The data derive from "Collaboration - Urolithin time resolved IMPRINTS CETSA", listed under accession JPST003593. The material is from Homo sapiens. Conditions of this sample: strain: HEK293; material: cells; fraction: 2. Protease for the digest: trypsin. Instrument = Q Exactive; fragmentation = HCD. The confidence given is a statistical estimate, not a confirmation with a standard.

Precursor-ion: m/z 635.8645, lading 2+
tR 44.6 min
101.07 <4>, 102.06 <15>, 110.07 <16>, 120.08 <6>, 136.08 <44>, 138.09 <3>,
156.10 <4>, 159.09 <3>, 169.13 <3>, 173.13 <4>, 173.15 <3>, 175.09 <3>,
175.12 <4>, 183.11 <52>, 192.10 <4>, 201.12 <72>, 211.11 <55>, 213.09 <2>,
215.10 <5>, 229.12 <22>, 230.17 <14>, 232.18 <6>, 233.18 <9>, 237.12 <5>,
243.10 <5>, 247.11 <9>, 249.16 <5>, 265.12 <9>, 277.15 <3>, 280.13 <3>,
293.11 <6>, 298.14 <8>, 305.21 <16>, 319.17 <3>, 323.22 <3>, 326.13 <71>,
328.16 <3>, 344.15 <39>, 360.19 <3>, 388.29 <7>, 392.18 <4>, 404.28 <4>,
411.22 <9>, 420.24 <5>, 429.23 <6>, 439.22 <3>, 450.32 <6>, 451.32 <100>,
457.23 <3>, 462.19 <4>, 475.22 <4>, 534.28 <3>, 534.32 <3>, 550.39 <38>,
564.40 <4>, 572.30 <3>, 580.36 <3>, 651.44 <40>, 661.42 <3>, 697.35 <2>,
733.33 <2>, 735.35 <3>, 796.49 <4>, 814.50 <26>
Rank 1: EVDIYTVK[+304.2071] - 99%
Molecular formula: C52[13C]7H96N10[15N]2O18 | Matched intensity: 71% | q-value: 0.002
Assignments: y1 451.32 | y2 550.39 | y3 651.44 | y4 814.50 | b2 229.12 | b3 344.15 | b4 457.23 | y4-H2O 796.49 | b2-H2O 211.11 | b3-H2O 326.13 | b4-H2O 439.22 | a1 102.06 | a2 201.12 | a4 429.23 | int. VD 215.10 | int. YT-CO 237.12 | int. YT-H2O 247.11 | int. IY-CO 249.16 | int. YT 265.12 | int. IY 277.15 | int. DIY 392.18 | immonium Y 136.08 | intact tag 305.21